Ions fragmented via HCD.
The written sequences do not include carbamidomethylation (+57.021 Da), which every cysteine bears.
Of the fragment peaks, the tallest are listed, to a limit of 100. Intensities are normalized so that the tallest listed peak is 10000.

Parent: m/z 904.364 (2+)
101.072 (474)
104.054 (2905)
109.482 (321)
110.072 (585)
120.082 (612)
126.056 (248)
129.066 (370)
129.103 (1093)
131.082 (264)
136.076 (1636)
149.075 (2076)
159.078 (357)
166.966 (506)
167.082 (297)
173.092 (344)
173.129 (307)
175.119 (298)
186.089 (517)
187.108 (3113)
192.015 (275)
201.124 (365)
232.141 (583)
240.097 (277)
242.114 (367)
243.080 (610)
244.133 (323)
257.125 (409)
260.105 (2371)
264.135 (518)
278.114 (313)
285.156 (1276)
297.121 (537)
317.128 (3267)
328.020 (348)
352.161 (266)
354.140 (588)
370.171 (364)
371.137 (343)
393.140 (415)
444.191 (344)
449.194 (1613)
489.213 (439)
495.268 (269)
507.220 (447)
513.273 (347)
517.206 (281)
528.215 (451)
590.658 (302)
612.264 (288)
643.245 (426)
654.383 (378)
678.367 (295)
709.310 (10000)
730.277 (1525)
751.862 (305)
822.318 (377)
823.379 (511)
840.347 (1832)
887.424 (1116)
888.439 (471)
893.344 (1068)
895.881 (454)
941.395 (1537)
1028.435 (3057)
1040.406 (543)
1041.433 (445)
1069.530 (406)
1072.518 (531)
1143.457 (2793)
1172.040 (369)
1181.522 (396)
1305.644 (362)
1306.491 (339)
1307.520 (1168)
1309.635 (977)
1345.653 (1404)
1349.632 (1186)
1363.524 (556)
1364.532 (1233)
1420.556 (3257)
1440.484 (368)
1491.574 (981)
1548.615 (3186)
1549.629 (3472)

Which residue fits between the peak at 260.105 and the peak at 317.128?
Peak-to-peak difference 57.023; matches glycine (G), residue mass 57.021.

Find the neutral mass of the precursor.
A neutral mass of 1806.713 Da follows from (m/z − 1.00728) × 2.

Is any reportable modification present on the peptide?
No.

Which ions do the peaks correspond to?
175.119 -> y1, 232.141 -> y2, 449.194 -> y4, 612.264 -> y5, 709.310 -> y6, 840.347 -> y7, 941.395 -> y8, 1028.435 -> y9, 1143.457 -> y10, 1363.524 -> y12, 1420.556 -> y13, 1491.574 -> y14, 1548.615 -> y15, 260.105 -> b2, 317.128 -> b3, 243.080 -> b2-NH3, 371.137 -> b4-NH3, 129.066 -> internal-GA, 186.089 -> internal-QG, 257.125 -> internal-QGA, 278.114 -> internal-GGY, 393.140 -> internal-GGYD, 101.072 -> Imm-Q, 104.054 -> Imm-M, 136.076 -> Imm-Y, 1549.629 -> y15 iso1

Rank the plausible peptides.
MQGAGGYDSTMPYGCGR, 0.99

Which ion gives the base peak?
The peak at m/z 709.310 is the ion y6, which here means the last 6 residues (PYGCGR), charge 1+.

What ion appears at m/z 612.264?
Ion y5 is the peak at m/z 612.264: the last 5 residues (YGCGR), charge 1+.